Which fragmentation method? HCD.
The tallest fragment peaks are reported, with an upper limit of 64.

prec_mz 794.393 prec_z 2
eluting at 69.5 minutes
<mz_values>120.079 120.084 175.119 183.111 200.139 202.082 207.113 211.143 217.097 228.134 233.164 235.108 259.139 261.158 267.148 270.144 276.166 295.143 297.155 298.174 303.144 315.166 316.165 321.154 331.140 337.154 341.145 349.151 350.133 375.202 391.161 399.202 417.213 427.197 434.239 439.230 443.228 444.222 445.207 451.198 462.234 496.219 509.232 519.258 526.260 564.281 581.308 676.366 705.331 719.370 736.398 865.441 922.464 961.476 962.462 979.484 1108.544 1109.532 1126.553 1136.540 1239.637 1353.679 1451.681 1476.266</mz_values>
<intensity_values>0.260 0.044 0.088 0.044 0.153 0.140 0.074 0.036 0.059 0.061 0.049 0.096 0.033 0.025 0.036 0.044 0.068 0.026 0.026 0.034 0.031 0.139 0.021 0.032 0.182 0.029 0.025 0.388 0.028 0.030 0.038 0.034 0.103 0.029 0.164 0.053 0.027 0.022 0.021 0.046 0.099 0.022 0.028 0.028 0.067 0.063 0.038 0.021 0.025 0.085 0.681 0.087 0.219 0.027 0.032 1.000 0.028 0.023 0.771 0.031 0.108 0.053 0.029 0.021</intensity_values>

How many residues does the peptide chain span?
14 residues in total.

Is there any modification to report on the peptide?
The answer is no.

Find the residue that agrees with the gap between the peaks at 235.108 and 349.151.
The gap amounts to 114.043; the matching residue is asparagine (N) at residue mass 114.043.

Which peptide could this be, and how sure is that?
{"FSNLFGGEPLSYTR": "very strong"}

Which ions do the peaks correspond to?
979.484 (y9) | 1126.553 (y10) | 736.398 (y6) | 349.151 (b3) | 120.079 (immonium F) | 922.464 (y8) | 331.140 (b3-H2O) | 434.239 (a4) | 200.139 (internal NL-CO) | 202.082 (internal SN) | 315.166 (internal SNL) | 1239.637 (y11) | 462.234 (b4) | 235.108 (b2) | 175.119 (y1) | 865.441 (y7) | 719.370 (y6-NH3) | 207.113 (a2) | 276.166 (y2) | 526.260 (y4) | 228.134 (internal NL) | 217.097 (b2-H2O) | 439.230 (y3) | 1353.679 (y12) | 233.164 (internal LF-CO) | 391.161 (internal FGGE) | 211.143 (internal PL) | 298.174 (internal PLS) | 259.139 (y2-NH3) | 962.462 (y9-NH3) | 321.154 (a3) | 375.202 (internal NLF) | 509.232 (y4-NH3) | 1108.544 (y10-H2O) | 961.476 (y9-H2O) | 297.155 (internal SNL-H2O) | 341.145 (internal GGEP) | 261.158 (internal LF) | 705.331 (b7-H2O) | 1109.532 (y10-NH3) | 444.222 (b4-H2O) | 445.207 (b4-NH3)

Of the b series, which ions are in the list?
b2, b3 and b4.